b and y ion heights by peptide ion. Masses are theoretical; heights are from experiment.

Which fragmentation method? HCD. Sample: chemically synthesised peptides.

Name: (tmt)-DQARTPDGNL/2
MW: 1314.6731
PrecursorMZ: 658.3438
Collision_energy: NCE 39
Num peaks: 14
246.145 1 y2
345.197 16 b1
401.224 5 b5^2
449.751 4 b6^2
473.256 7 b2
507.264 100 b7^2
515.246 14 y5
535.775 2 b8^2
544.293 8 b3
592.797 5 b9^2
616.294 2 y6
700.394 2 b4
843.432 1 y8
971.490 4 y9

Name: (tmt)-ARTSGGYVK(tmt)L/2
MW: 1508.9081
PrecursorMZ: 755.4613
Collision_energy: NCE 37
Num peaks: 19
301.207 15 b1
457.308 32 b2
461.751 2 b7^2
489.360 58 y2
511.285 2 b8^2
558.356 5 b3
588.428 16 y3
605.361 12 y9^2
645.388 3 b4
689.914 100 b9^2
702.410 6 b5
751.492 5 y4
759.431 4 b6
808.513 8 y5
865.534 13 y6
922.494 11 b7
952.567 17 y7
1021.563 15 b8
1053.614 23 y8

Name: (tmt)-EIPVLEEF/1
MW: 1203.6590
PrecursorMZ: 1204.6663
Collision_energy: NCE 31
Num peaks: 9
359.213 74 b1
472.297 100 b2
569.350 16 b3
668.418 48 b4
733.377 15 y6
781.502 30 b5
846.461 3 y7
910.545 28 b6
1039.587 23 b7

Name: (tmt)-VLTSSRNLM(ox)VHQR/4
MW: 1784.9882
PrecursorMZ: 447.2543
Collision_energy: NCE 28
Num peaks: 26
175.119 23 y1
220.622 45 y3^2
270.156 12 y4^2
303.178 54 y2
329.239 33 b1
343.674 3 y5^2
386.205 2 y9^3
400.216 4 y6^2
415.216 10 y10^3
437.271 10 b6^2
440.236 100 y3
442.323 53 b2
448.898 4 y11^3
457.237 4 y7^2
494.293 76 b7^2
495.280 15 b11^3
535.288 3 y8^2
539.305 41 y4
543.370 10 b3
550.835 84 b8^2
578.804 12 y9^2
622.320 27 y10^2
624.353 51 b9^2
672.844 14 y11^2
673.887 13 b10^2
729.386 15 y12^2

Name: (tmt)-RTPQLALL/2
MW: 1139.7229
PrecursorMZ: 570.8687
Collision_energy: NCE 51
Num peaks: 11
132.102 11 y1
245.186 7 y2
356.719 100 b4^2
386.271 24 b1
413.261 17 b5^2
448.779 4 b6^2
487.319 4 b2
584.372 39 b3
712.430 41 b4
825.514 13 b5
896.552 2 b6

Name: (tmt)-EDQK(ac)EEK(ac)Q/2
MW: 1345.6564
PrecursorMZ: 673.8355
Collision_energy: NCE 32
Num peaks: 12
147.076 100 y1
317.182 90 y2
359.213 7 b1
386.706 7 b4^2
446.225 4 y3
451.227 2 b5^2
474.240 23 b2
602.298 18 b3
772.404 31 b4
901.446 29 b5
1030.489 45 b6
1200.595 4 b7

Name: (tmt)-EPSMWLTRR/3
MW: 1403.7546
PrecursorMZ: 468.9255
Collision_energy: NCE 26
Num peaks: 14
175.119 82 y1
216.638 5 y3^2
273.180 14 y4^2
331.220 11 y2
359.213 37 b1
366.219 28 y5^2
432.268 36 y3
523.782 85 y8^2
543.298 51 b3
545.352 24 y4
615.829 82 b8^2
674.338 100 b4
731.431 8 y5
860.417 38 b5

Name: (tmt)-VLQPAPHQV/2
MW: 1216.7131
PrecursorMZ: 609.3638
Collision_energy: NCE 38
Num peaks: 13
118.086 1 y1
246.145 12 y2
329.239 30 b1
383.204 16 y3
442.323 31 b2
480.257 21 y4
486.795 20 b7^2
550.824 8 b8^2
570.381 100 b3
648.346 4 y6
667.434 8 b4
738.471 69 b5
972.583 3 b7

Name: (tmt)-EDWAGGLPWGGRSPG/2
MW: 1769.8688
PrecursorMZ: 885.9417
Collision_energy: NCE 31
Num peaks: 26
173.092 16 y2
260.124 8 y3
359.213 24 b1
416.225 3 y4
473.247 7 y5
474.240 100 b2
530.268 11 y6
660.319 18 b3
716.347 3 y7
731.356 19 b4
756.383 29 b12^2
788.378 8 b5
799.899 17 b13^2
813.400 44 y8
845.399 28 b6
848.426 2 b14^2
926.484 4 y9
958.483 52 b7
983.506 5 y10
1040.527 18 y11
1055.536 2 b8
1111.564 14 y12
1241.615 4 b9
1297.644 33 y13
1298.637 36 b10
1412.671 9 y14

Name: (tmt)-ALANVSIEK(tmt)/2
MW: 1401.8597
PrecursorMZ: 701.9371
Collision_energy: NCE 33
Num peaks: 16
301.207 86 b1
376.276 71 y1
414.291 86 b2
485.328 57 b3
505.318 57 y2
599.371 71 b4
618.402 29 y3
698.440 71 b5
705.434 100 y4
785.472 29 b6
804.503 29 y5
898.556 14 b7
918.546 43 y6
989.583 43 y7
1027.599 29 b8
1102.667 43 y8